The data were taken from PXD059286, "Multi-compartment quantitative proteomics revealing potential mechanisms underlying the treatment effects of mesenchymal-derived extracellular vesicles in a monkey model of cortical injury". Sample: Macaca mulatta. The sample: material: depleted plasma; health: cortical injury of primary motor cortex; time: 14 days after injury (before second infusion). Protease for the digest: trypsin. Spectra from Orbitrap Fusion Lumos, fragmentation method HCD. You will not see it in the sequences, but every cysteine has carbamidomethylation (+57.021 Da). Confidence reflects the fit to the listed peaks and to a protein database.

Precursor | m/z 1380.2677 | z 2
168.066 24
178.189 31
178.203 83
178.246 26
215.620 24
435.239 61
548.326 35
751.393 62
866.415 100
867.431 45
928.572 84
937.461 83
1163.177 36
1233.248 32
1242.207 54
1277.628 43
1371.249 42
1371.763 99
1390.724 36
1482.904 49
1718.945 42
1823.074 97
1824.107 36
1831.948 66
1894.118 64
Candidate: IYHSHIDAPKDIASGLIGPLIICKK
Match confidence: 0.90
Modified residues: only the fixed ones
Precursor error: +0.2 ppm
Matched intensity: 72%
Precursor neutral mass: 2758.521 Da
What each peak is: b7 at 866.415, parent-NH3++ at 1371.763, y17 at 1823.074, y8 at 928.572, b8 at 937.461, b17 at 1831.948, y18 at 1894.118, b6 at 751.393, y3 at 435.239, y23++ at 1242.207, y14 at 1482.904, b11 at 1277.628, parent-H2O++ at 1371.249, b12 at 1390.724, y4 at 548.326